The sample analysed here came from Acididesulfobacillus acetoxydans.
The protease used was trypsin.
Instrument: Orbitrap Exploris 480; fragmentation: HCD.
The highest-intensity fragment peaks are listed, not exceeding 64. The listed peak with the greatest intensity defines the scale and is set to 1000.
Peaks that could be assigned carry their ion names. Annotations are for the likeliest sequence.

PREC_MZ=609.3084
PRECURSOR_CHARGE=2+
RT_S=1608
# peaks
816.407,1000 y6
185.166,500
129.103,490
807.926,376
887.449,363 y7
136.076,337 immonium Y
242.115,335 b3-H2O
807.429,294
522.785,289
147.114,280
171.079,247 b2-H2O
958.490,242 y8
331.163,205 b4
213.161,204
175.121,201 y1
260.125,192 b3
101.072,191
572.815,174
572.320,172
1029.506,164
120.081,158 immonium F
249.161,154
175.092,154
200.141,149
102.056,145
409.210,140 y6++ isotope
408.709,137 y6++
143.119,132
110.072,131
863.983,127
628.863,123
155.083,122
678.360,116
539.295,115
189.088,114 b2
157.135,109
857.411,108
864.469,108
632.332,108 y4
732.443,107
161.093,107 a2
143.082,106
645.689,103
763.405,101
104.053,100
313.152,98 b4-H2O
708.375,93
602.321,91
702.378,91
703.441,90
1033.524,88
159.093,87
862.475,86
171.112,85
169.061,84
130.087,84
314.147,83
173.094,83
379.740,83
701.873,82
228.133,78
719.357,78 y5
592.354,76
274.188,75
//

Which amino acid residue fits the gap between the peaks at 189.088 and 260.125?
The gap comes to 71.037. The residue that fits is alanine (A), residue mass 71.037.

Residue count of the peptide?
Residue count: 11.

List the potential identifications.
1. STAAAPSYFFR (prob. 99%)

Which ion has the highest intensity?
The annotation at m/z 816.407 is y6, which stands for the last 6 residues (PSYFFR), charge 1+.

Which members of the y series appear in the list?
y1, y4, y5, y6, y7 and y8.

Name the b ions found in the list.
b2, b3 and b4.

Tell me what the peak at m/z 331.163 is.
m/z 331.163 is due to b4, that is, the first 4 residues (STAA), charge 1+.